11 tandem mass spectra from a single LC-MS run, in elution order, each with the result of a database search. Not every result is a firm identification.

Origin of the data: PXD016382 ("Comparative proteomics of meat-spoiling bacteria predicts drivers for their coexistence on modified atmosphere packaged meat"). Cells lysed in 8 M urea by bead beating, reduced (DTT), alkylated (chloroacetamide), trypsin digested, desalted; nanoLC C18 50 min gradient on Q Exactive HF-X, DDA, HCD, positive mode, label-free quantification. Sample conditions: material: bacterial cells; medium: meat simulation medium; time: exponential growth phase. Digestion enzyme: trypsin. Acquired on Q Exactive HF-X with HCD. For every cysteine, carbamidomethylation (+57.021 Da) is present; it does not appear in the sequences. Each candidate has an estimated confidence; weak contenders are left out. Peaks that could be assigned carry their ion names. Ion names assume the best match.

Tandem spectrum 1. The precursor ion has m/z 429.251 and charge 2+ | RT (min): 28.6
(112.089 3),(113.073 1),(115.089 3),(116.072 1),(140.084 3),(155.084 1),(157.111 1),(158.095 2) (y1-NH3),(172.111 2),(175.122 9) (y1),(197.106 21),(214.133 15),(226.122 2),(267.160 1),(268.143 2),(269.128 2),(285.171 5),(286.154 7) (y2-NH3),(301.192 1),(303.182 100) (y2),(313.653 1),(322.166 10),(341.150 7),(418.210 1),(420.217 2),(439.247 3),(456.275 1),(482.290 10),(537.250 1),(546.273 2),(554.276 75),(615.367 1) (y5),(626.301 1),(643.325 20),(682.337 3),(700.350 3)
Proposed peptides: {"LEQLAQR": 0.25, "something else": 0.75}

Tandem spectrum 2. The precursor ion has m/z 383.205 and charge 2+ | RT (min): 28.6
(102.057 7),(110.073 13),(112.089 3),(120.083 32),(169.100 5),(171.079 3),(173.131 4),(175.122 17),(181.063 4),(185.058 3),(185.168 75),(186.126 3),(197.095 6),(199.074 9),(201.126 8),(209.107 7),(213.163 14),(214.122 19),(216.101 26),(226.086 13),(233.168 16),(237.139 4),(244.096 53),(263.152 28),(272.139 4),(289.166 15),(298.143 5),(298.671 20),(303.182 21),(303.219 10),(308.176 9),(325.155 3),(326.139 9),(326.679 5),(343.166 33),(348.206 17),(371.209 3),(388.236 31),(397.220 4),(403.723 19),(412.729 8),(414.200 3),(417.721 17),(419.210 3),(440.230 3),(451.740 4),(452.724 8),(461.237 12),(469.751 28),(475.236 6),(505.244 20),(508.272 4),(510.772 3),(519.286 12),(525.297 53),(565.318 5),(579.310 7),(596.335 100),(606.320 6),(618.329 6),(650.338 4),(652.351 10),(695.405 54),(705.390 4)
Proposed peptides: not identified

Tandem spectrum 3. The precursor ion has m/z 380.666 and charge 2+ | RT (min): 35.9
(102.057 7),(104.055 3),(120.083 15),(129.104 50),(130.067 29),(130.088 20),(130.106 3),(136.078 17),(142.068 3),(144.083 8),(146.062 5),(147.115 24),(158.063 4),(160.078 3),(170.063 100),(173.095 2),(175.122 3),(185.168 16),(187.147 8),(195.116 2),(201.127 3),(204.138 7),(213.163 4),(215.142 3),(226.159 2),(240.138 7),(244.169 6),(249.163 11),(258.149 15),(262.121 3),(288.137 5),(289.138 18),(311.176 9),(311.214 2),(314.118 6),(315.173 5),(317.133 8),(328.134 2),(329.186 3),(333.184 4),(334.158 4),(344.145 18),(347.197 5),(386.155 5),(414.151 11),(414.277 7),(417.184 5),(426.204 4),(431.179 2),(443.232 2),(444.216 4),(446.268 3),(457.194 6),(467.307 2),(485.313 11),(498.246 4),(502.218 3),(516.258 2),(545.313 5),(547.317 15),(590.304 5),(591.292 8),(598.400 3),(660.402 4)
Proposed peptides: not identified

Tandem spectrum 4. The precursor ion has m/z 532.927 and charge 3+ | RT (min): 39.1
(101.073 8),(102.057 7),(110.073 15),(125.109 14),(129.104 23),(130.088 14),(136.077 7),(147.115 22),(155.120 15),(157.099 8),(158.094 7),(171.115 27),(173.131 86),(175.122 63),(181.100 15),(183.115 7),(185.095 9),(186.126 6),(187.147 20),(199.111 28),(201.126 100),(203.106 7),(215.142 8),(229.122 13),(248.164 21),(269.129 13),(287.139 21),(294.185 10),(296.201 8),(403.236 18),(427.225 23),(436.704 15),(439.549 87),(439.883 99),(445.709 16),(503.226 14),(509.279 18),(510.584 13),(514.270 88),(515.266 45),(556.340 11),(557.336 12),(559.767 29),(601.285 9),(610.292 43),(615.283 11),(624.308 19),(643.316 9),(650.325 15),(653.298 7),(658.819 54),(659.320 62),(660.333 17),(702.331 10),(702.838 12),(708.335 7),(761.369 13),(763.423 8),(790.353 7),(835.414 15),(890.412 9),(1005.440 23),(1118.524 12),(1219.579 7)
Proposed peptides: unassigned

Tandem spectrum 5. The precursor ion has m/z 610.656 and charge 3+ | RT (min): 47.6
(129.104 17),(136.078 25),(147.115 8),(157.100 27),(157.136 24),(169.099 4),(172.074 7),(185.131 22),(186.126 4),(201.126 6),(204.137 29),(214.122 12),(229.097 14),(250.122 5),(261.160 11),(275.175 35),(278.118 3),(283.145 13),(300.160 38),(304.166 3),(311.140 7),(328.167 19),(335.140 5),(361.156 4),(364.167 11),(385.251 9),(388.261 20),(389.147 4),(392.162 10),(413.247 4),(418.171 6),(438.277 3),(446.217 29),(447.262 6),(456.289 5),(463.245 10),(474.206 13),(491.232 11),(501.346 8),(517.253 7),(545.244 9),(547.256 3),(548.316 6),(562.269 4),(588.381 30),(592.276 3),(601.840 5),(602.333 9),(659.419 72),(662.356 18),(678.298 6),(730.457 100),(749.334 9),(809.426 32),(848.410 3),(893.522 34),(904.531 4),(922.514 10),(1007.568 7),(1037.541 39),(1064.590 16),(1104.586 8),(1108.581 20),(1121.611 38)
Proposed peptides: unidentified

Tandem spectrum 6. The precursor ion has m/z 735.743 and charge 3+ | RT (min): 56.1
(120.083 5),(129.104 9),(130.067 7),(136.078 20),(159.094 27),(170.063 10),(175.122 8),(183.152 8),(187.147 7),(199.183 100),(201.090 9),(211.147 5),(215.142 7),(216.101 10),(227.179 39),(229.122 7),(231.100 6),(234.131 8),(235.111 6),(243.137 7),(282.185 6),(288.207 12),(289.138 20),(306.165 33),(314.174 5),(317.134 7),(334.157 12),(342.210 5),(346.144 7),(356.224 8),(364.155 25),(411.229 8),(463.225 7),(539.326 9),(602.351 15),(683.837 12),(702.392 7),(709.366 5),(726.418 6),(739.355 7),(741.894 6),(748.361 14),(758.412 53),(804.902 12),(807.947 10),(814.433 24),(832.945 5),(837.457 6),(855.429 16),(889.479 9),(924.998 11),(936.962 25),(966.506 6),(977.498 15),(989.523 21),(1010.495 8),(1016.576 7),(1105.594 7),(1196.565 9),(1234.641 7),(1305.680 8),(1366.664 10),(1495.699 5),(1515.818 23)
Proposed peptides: no reliable match

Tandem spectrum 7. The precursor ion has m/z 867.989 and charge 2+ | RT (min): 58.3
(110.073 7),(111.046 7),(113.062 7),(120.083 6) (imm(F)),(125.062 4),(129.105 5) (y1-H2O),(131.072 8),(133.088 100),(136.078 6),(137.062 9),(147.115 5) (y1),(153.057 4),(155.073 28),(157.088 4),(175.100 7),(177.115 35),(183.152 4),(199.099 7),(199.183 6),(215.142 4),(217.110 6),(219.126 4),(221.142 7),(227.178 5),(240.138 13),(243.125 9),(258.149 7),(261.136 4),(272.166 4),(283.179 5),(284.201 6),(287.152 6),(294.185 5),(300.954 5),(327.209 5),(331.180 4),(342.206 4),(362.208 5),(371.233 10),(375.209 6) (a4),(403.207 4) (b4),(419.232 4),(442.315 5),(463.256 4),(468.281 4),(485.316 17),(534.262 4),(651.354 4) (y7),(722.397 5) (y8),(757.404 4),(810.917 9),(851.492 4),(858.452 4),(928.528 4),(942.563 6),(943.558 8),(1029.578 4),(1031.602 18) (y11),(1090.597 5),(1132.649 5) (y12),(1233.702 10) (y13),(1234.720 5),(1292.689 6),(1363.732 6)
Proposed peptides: {"MTLGVTTPIVAGFAGATK": 0.90}
Mods: none; Formula: C78H131N19O23S; Share of listed intensity explained: 13%

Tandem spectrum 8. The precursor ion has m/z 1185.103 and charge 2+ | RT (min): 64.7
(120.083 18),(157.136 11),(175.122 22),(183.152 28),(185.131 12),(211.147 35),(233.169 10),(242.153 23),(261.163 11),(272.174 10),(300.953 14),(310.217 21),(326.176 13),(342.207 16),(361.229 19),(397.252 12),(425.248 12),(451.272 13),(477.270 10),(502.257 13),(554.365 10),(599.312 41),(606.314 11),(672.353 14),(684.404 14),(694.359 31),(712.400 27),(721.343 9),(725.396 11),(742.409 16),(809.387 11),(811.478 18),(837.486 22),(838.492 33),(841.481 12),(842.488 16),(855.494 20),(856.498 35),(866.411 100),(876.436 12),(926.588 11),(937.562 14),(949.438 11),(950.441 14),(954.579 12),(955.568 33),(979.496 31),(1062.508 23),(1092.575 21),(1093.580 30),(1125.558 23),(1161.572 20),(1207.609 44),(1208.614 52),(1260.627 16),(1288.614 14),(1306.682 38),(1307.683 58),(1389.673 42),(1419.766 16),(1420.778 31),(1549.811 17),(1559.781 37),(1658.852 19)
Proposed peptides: none found

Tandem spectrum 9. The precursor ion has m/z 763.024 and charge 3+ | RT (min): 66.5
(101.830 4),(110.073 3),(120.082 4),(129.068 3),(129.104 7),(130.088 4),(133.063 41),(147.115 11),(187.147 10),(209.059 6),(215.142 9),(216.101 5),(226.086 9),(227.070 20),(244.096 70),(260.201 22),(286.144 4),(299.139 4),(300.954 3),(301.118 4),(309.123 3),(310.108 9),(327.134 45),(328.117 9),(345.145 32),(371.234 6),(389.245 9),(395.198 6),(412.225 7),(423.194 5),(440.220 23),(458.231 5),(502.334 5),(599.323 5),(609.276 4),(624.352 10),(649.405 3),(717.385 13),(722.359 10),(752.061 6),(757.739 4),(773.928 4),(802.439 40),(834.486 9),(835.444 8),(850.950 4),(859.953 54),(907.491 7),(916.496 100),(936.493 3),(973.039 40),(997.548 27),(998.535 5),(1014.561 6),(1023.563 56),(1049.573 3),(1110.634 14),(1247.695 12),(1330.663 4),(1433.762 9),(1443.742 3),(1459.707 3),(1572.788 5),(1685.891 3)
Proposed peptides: unidentified

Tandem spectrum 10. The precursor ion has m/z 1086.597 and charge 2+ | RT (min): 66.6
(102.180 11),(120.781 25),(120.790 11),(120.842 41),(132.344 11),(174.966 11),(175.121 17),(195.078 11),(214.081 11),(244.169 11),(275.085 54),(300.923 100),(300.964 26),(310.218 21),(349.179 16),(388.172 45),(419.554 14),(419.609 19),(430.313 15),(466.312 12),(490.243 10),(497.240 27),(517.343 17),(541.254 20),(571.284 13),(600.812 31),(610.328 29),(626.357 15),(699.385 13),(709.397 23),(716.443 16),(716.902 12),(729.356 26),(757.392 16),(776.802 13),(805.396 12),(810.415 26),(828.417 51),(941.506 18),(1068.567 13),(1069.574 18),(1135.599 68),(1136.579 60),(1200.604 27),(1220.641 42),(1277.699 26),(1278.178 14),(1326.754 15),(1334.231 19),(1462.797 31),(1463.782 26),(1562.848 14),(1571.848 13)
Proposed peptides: unassigned

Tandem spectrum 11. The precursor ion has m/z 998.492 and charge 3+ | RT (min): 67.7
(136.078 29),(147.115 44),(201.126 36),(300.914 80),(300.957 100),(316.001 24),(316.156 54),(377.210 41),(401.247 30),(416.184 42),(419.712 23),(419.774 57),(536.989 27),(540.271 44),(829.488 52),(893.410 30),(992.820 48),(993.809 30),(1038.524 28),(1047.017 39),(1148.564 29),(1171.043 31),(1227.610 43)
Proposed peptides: unassigned